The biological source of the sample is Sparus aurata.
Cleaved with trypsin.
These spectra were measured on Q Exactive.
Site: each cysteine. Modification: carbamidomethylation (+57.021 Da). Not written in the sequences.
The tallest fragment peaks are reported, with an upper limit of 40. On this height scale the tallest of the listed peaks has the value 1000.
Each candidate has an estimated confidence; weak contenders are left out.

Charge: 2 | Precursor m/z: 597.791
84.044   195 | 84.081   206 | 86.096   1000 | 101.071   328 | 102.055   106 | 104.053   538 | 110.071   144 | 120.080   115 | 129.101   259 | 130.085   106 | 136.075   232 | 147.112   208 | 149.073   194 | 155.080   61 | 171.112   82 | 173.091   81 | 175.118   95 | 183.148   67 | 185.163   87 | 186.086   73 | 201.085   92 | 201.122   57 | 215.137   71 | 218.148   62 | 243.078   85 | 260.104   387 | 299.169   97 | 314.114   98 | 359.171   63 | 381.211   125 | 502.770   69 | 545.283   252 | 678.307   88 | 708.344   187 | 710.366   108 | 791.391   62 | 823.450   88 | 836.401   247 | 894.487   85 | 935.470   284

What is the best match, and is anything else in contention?
MQVQYPCIR (99%)

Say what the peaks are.
* 84.044 = imm(Q-NH3)
* 86.096 = imm(L/I)
* 101.071 = imm(Q)
* 104.053 = imm(M)
* 136.075 = imm(Y)
* 175.118 = y(1)
* 243.078 = b(2)-NH3
* 260.104 = b(2)
* 359.171 = b(3)
* 545.283 = y(4)
* 708.344 = y(5)
* 836.401 = y(6)
* 935.470 = y(7)

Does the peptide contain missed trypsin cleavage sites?
Count: 0.

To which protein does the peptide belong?
LLGL scribble cell polarity complex component 2 (LLGL2, A0A671VEE8), residues 895 to 903.

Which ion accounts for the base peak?
For m/z 86.096, the assignment is imm(L/I): the immonium ion of leucine or isoleucine.

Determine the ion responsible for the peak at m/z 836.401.
The ion y(6) accounts for m/z 836.401: the last 6 residues (QYPCIR), charge 1+.